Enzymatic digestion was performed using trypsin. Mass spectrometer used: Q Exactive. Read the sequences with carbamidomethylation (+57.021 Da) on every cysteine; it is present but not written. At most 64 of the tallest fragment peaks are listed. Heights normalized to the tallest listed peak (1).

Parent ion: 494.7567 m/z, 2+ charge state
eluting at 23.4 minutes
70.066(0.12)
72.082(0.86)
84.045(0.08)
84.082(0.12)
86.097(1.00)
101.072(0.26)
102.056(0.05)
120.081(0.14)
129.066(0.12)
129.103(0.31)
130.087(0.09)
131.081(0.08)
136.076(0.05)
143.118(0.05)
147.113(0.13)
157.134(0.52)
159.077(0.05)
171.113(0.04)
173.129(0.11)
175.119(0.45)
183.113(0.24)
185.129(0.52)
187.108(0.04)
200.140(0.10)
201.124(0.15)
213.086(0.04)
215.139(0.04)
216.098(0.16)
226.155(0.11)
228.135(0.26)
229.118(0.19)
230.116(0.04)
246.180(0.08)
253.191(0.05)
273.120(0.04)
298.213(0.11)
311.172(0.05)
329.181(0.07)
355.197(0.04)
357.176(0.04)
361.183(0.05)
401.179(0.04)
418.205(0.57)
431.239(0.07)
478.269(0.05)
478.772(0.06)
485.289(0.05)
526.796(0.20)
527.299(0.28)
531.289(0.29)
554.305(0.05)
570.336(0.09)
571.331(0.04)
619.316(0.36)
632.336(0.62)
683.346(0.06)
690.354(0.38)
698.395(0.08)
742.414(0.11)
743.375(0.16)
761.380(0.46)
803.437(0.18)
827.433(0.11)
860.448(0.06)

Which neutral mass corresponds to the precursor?
Evaluating 2 × (m/z − 1.00728) gives 987.499 Da.

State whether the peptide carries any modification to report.
Nope.

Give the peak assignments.
175.119 [y1]; 361.183 [y3]; 418.205 [y4]; 531.289 [y5]; 632.336 [y6]; 761.380 [y7]; 860.448 [y8]; 129.066 [b2]; 228.135 [b3]; 357.176 [b4]; 273.120 [y2-NH3]; 401.179 [y4-NH3]; 743.375 [y7-H2O]; 101.072 [a2]; 200.140 [a3]; 329.181 [a4]; 143.118 [int. AV-CO]; 171.113 [int. AV]; 201.124 [int. VE-CO]; 215.139 [int. TL]; 229.118 [int. VE]; 72.082 [imm. V]; 84.045 [imm. E-H2O]; 86.097 [imm. L/I]; 102.056 [imm. E]

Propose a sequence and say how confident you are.
1) GAVETLGADR: 0.99
Likely interfering peptide: ALLASTAQGR, charge 2, m/z 494.28; its peaks: 185.129 [b2]; 298.213 [b3]; 431.239 [y4]; 619.316 [y6]; 690.354 [y7]; 803.437 [y8]